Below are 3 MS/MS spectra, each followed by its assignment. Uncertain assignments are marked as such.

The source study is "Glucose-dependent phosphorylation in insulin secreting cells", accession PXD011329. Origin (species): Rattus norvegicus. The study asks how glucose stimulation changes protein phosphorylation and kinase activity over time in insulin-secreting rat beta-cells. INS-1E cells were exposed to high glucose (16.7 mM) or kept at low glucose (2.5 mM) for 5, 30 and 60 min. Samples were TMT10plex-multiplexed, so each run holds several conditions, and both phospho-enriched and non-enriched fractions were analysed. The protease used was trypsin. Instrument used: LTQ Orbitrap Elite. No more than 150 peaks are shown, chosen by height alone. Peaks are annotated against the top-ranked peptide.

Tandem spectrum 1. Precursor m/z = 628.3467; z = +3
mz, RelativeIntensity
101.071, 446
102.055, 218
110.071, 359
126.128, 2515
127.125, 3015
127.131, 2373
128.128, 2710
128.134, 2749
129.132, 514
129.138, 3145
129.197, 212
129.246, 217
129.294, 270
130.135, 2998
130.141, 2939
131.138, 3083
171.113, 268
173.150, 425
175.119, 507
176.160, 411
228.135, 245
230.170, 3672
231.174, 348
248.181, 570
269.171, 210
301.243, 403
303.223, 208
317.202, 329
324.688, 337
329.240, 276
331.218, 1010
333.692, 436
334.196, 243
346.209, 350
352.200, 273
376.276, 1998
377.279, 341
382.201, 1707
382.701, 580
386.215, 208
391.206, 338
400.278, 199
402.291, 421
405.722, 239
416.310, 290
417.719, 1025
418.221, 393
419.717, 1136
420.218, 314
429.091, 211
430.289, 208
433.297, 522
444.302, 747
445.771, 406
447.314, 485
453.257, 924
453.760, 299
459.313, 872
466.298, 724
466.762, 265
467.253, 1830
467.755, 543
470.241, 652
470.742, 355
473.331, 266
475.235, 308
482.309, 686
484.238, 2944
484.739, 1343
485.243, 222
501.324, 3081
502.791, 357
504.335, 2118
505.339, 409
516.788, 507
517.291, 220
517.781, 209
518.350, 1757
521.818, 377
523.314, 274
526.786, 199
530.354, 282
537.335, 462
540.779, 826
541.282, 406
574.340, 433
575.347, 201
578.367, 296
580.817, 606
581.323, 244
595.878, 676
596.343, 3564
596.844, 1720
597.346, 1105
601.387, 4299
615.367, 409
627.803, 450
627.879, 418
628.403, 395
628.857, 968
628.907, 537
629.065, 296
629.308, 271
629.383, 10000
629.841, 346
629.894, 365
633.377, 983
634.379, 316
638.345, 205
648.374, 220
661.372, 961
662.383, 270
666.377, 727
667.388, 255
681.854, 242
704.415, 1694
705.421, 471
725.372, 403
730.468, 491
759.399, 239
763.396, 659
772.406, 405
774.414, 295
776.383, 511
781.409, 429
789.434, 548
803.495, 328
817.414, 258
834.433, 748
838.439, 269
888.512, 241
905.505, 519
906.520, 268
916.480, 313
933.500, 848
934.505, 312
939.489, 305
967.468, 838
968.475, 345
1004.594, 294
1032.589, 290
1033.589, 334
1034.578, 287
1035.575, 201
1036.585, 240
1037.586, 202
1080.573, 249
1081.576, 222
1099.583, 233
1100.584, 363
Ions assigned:
| m/z | ion |
|---|---|
| 102.055 | immonium E |
| 110.071 | immonium H |
| 126.128 | tag reporter |
| 127.125 | tag reporter |
| 127.131 | tag reporter |
| 128.128 | tag reporter |
| 128.134 | tag reporter |
| 129.132 | tag reporter |
| 129.138 | tag reporter |
| 130.135 | tag reporter |
| 130.141 | tag reporter |
| 131.138 | tag reporter |
| 230.170 | intact tag |
| 231.174 | intact tag isotope |
| 269.171 | b3++ |
| 301.243 | a1 |
| 324.688 | b4-H2O++ |
| 329.240 | b1 |
| 333.692 | b4++ |
| 334.196 | b4++ isotope |
| 376.276 | y1 |
| 377.279 | y1 isotope |
| 382.201 | b5-H2O++ |
| 382.701 | b5-H2O++ isotope |
| 391.206 | b5++ |
| 419.717 | b6++ |
| 420.218 | b6++ isotope |
| 430.289 | y2-NH3 |
| 447.314 | y2 |
| 466.298 | b2 |
| 475.235 | b7-H2O++ |
| 484.238 | b7++ |
| 484.739 | b7++ isotope |
| 485.243 | b7++ 2nd isotope |
| 504.335 | y3 |
| 505.339 | y3 isotope |
| 523.314 | y8++ |
| 537.335 | b3 |
| 540.779 | b8++ |
| 541.282 | b8++ isotope |
| 615.367 | y4-H2O |
| 633.377 | y4 |
| 634.379 | y4 isotope |
| 648.374 | b4-H2O |
| 666.377 | b4 |
| 704.415 | y5 |
| 705.421 | y5 isotope |
| 763.396 | b5-H2O |
| 781.409 | b5 |
| 967.468 | b7 |
| 968.475 | b7 isotope |
Peptide candidates:
#1 (tmt)-VHAEN(deam)GELVAEGAK(tmt), very high
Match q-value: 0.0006

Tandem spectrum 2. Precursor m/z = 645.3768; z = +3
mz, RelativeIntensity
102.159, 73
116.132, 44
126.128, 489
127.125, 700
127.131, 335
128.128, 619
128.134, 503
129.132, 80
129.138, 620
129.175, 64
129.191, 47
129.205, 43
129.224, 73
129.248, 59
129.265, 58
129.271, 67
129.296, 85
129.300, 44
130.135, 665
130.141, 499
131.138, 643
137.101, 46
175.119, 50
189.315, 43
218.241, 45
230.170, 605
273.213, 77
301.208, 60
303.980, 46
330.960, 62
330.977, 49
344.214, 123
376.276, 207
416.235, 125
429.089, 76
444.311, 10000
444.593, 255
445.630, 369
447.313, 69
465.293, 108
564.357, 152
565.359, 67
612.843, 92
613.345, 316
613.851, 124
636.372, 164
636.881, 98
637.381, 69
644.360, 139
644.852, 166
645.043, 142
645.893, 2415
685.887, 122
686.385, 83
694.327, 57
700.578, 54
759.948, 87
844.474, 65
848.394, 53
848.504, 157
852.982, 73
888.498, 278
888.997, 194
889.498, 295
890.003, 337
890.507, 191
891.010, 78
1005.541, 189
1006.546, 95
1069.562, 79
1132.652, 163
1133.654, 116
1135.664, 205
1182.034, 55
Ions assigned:
| m/z | ion |
|---|---|
| 126.128 | tag reporter |
| 127.125 | tag reporter |
| 127.131 | tag reporter |
| 128.128 | tag reporter |
| 128.134 | tag reporter |
| 129.132 | tag reporter |
| 129.138 | tag reporter |
| 130.135 | tag reporter |
| 130.141 | tag reporter |
| 131.138 | tag reporter |
| 230.170 | intact tag |
| 273.213 | a1 |
| 301.208 | b1 |
| 376.276 | y1 |
| 416.235 | b2 |
| 465.293 | b5++ |
| 564.357 | y3 |
| 565.359 | y3 isotope |
| 685.887 | b9++ |
| 686.385 | b9++ isotope |
| 759.948 | y10++ |
| 1005.541 | y7 |
| 1006.546 | y7 isotope |
Peptide candidates:
#1 (tmt)-ADGVK(tmt)PQTN(deam)STK(tmt), moderate

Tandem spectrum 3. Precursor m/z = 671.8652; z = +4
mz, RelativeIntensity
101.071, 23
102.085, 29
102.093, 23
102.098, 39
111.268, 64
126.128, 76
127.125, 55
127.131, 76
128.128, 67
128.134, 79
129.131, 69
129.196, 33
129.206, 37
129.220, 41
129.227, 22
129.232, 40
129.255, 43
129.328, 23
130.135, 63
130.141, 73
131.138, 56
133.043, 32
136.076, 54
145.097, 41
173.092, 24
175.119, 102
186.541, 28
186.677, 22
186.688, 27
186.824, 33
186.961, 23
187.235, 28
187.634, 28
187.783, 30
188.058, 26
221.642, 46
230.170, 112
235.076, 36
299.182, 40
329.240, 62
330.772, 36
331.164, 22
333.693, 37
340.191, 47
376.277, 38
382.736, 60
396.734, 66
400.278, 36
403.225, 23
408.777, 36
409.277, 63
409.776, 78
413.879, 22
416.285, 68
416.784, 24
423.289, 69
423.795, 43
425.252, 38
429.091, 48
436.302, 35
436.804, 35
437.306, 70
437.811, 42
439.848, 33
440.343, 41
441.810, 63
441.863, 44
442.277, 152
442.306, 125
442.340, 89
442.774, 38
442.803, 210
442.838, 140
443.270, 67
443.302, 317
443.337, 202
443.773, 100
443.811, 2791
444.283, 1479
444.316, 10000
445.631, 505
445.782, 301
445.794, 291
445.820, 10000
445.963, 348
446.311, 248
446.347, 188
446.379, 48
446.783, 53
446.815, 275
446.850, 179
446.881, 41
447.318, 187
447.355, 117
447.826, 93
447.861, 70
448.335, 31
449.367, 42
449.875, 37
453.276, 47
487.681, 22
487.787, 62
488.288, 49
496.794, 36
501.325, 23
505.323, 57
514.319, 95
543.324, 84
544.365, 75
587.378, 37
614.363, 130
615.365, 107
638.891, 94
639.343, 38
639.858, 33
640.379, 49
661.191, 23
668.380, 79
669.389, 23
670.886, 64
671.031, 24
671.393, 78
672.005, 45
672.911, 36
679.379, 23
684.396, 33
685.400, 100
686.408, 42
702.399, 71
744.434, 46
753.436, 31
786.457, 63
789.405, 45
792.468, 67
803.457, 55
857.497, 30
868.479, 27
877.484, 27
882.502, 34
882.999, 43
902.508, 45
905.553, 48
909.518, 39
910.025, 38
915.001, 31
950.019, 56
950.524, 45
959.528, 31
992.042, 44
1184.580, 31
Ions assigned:
| m/z | ion |
|---|---|
| 101.071 | immonium Q |
| 126.128 | tag reporter |
| 127.125 | tag reporter |
| 127.131 | tag reporter |
| 128.128 | tag reporter |
| 128.134 | tag reporter |
| 129.131 | tag reporter |
| 130.135 | tag reporter |
| 130.141 | tag reporter |
| 131.138 | tag reporter |
| 175.119 | y1 |
| 221.642 | y4++ |
| 230.170 | intact tag |
| 329.240 | b1 |
| 400.278 | b2 |
| 425.252 | y4-NH3 |
| 442.277 | y4 |
| 514.319 | b3 |
| 543.324 | y5 |
| 614.363 | y6 |
| 615.365 | y6 isotope |
| 668.380 | y7-NH3 |
| 669.389 | y7-NH3 isotope |
| 684.396 | b5-H2O |
| 685.400 | y7 |
| 686.408 | y7 isotope |
| 702.399 | b5 |
| 744.434 | y16-H2O++ |
| 753.436 | y16++ |
| 786.457 | y8 |
| 803.457 | b6 |
| 857.497 | y9 |
| 868.479 | y18-H2O++ |
| 877.484 | y18++ |
| 950.019 | b17++ |
| 950.524 | b17++ isotope |
| 992.042 | y20++ |
Peptide candidates:
#1 (tmt)-VANTSTQTM(ox)GPR(me2)PAAAATAATPAVR, very low